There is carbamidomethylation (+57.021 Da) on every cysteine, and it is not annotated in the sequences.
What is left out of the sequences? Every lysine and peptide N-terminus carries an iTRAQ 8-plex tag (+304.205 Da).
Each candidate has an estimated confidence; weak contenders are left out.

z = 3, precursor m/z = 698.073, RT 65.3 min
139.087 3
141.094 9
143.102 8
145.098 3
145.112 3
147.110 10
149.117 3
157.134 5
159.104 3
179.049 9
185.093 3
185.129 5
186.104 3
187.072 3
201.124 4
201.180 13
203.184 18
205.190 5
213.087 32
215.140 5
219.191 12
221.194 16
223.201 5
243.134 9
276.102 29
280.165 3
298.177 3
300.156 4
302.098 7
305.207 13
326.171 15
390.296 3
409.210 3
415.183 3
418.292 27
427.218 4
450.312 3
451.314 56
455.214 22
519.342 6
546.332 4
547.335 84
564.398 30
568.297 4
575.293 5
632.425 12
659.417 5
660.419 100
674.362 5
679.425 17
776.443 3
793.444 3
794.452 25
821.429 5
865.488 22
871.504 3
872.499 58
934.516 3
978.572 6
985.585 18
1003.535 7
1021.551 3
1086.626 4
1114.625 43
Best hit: LEIPDLELADDLK [99%]
Theoretical neutral mass: 2091.1925 Da | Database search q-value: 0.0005 | Order taken from the database: P4-D5
Ion assignments: [(660.419, "b3"), (547.335, "b2"), (872.499, "b5"), (451.314, "y1"), (1114.625, "b7"), (213.087, "internal PD"), (564.398, "y2"), (418.292, "b1"), (794.452, "y4"), (455.214, "internal EIPD"), (865.488, "y5"), (985.585, "b6"), (679.425, "y3"), (326.171, "internal IPD"), (632.425, "a3"), (243.134, "internal EI"), (302.098, "internal ADD"), (519.342, "a2"), (978.572, "y6"), (215.140, "internal EI-CO"), (185.129, "internal LA"), (157.134, "internal LA-CO"), (568.297, "internal PDLEL"), (1086.626, "a7"), (300.156, "internal LAD"), (415.183, "internal LADD"), (185.093, "internal PD-CO"), (187.072, "internal AD"), (390.296, "a1"), (776.443, "y4-H2O")]

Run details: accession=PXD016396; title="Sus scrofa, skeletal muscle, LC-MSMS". Material from Sus scrofa domesticus was analysed. Experimental condition: run type: fraction series; strain: Duroc x Landrace x Large White crossbred; material: longissimus dorsi skeletal muscle; multiplexed diets: control (1.31% lysine), lysine deficiency (0.83% lysine), lysine rescue, pooled reference; fraction: 10. Proteins were subjected to digestion with trypsin. The fragmentation method was HCD, and the measurements were made on Orbitrap Fusion.